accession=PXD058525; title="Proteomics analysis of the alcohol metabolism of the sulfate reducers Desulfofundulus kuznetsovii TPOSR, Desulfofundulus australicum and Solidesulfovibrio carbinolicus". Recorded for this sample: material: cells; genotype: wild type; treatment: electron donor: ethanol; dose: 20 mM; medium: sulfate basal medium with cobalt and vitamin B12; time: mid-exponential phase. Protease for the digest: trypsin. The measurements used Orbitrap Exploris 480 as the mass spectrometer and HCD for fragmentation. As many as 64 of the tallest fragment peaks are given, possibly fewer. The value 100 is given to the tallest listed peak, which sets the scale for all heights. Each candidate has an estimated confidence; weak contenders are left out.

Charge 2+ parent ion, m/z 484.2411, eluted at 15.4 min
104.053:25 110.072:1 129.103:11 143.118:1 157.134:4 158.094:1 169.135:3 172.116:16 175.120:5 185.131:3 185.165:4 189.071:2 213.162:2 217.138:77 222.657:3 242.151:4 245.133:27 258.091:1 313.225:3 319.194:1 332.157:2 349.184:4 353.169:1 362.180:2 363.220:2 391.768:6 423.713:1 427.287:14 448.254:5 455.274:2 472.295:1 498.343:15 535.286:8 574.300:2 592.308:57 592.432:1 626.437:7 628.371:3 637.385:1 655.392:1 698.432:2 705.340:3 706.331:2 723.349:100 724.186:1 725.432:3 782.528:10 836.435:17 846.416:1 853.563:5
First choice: MLMGSVSSR
How sure: near certain
Alternative assignments: n/a
Molecular formula: C38H70N12O13S2 | Mass error: +5.1 ppm | Backbone bonds with an ion: 8 of 8 | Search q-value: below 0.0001 | Protein: Universal stress protein (C3Y92_05335, A0A4P6HIP6) | Protein positions: 119-127 | Neutral mass: 966.468 Da
Labelled peaks: Imm-M = 104.053, y1-NH3 = 158.094, y1 = 175.120, int. MG = 189.071, a2 = 217.138, b2 = 245.133, y3-NH3 = 332.157, y3 = 349.184, y7-H2O++ = 353.169, y7++ = 362.180, y4 = 448.254, y5 = 535.286, y6-H2O = 574.300, y6 = 592.308, y7-H2O = 705.340, b7 = 706.331, y7 = 723.349, y8 = 836.435
Another precursor seems to contribute: IAGVKPLLR, 2+, precursor 483.83. Ions: b2 = 185.131, b3 = 242.151, y4 = 498.343, y5 = 626.437, y7 = 782.528, y8 = 853.563